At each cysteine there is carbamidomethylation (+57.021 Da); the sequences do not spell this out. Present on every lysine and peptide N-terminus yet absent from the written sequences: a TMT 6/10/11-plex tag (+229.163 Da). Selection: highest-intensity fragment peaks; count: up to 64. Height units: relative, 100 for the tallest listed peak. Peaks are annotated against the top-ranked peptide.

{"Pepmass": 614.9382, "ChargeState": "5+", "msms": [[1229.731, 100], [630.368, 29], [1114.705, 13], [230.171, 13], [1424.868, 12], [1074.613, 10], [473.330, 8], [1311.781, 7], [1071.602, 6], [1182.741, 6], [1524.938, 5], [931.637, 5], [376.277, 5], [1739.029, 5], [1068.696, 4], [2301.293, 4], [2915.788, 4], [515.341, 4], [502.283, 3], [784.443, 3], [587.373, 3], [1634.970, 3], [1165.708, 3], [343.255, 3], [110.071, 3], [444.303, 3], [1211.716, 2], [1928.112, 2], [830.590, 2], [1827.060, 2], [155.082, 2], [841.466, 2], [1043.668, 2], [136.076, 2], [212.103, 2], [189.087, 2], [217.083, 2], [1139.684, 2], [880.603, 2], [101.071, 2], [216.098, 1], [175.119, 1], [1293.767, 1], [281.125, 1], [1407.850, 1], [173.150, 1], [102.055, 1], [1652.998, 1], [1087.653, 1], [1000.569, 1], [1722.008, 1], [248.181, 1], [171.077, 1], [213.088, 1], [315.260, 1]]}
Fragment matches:
ion	m/z
y1	376.277
y2	473.330
y3	830.590
y4	931.637
y5	1068.696
y6	1182.741
y7	1311.781
y8	1424.868
y11	1739.029
b1	343.255
b2	444.303
b3	515.341
b4	630.368
b6	784.443
b7	841.466
y6-17	1165.708
y7-18	1293.767
y8-17	1407.850
y10-17	1634.970
y11-17	1722.008
a1	315.260
int(PGG)	212.103
immonium Q	101.071
immonium E	102.055
immonium H	110.071
cleaved tag	230.171
Possible peptides:
  LTADPGGSSETSSQVLENHTKPK, 99%
Modifications: only the fixed ones | Calculated mass: 3069.6551 Da | Share of listed intensity explained: 41% | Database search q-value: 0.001 | Protein's organism: Homo sapiens | Order taken from the database: P5-G6, S8-S12, S13-V15

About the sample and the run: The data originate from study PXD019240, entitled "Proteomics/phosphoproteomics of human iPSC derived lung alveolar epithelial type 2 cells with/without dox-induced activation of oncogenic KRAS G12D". The sample comes from Homo sapiens. Protease: trypsin. Instrument = Q Exactive HF-X. Note that fragments of known charge are reported as if singly charged.